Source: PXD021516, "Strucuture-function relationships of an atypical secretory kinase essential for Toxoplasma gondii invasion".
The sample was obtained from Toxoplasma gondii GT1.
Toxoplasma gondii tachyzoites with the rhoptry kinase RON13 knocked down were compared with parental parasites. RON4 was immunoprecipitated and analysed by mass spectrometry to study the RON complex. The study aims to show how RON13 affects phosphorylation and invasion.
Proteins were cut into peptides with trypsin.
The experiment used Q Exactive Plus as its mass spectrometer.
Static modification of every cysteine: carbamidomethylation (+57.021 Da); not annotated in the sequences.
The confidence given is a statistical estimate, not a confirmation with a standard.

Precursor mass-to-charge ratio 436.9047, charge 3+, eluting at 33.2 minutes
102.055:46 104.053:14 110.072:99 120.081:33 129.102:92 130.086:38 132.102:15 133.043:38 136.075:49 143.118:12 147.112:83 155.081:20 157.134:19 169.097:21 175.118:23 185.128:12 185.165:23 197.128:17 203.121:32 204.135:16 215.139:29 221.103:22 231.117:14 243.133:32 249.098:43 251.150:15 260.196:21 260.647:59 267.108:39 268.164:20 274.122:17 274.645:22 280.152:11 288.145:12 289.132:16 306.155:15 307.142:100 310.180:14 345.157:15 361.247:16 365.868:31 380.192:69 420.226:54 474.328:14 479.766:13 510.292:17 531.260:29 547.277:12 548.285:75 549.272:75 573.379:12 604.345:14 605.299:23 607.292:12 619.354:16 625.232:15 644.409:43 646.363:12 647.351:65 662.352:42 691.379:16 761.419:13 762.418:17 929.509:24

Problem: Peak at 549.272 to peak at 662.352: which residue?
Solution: The observed gap, 113.080, agrees with the residue mass of leucine or isoleucine (L/I), 113.084.

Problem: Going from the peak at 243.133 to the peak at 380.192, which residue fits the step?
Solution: The step is 137.059; histidine (H) has residue mass 137.059 and matches it.

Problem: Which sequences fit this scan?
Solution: IEHPAVLEICK, probability 0.99

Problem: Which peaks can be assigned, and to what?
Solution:
m/z 102.06: E immonium
m/z 110.07: H immonium
m/z 129.10: y1-18
m/z 130.09: y1-17
m/z 133.04: C(cam) immonium
m/z 147.11: y1
m/z 169.10: int(PA)
m/z 215.14: a2
m/z 243.13: b2
m/z 249.10: int(EH-18)
m/z 267.11: int(EH)
m/z 268.16: int(PAV)
m/z 274.12: int(IC)
m/z 274.65: b5^2+
m/z 289.13: y2-18
m/z 306.16: int(HPA)
m/z 307.14: y2
m/z 380.19: b3
m/z 420.23: y3
m/z 510.29: int(PAVLE)
m/z 531.26: y4-18
m/z 548.29: b5
m/z 549.27: y4
m/z 619.35: a6
m/z 647.35: b6
m/z 662.35: y5
m/z 761.42: y6
m/z 929.51: y8

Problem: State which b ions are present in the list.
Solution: b2, b3, b5 and b6.